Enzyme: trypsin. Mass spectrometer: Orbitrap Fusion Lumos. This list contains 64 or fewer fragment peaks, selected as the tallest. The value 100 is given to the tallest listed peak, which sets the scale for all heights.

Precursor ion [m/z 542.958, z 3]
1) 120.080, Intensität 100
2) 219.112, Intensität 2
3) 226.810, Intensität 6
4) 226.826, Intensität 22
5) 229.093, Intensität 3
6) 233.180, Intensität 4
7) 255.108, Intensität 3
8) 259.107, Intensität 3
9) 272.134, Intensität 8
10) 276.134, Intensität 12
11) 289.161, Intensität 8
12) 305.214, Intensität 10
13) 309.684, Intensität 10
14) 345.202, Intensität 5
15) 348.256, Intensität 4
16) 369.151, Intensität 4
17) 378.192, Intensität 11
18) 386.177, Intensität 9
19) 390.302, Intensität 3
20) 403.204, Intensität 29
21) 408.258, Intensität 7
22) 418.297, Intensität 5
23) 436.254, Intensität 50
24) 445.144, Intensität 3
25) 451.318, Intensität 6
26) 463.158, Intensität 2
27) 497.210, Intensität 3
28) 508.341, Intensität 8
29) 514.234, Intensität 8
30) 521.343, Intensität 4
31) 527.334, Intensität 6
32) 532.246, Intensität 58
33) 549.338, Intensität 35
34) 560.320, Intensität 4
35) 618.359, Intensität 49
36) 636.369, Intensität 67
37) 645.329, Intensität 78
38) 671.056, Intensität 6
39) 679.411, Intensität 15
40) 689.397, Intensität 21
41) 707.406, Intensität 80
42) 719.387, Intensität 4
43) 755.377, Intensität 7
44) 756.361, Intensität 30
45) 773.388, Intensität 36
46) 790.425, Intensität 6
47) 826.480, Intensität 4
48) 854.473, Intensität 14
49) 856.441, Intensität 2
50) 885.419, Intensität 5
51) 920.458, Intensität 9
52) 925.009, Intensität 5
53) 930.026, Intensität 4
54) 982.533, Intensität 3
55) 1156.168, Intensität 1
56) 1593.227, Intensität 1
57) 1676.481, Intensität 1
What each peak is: 289.161: y2 +NR, 403.204: y3 +N, 532.246: y4 +E, 645.329: y5 +L, 773.388: y6 +Q, 920.458: y7 +F, 436.254: b1 +[TMTpro]-M, 549.338: b2 +L, 636.369: b3 +S, 707.406: b4 +A, 854.473: b5 +F, 982.533: b6 +Q, 272.134: y2-NH3, 386.177: y3-NH3, 514.234: y4-H2O, 755.377: y6-H2O, 756.361: y6-NH3, 378.192: y6-H2O²⁺, 618.359: b3-H2O, 689.397: b4-H2O, 408.258: a1, 521.343: a2, 679.411: a4, 826.480: a5, 219.112: internal AF, 229.093: internal NN, 276.134: internal FQ, 120.080: immonium F, 305.214: cleaved tag
Call: [TMTpro]-MLSAFQLENNR, 99%
Mods: a TMTpro tag on the N-terminus | Elemental formula: C64[13C]7H116N18[15N]2O21S | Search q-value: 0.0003 | Stretches of unproven order: N10-R11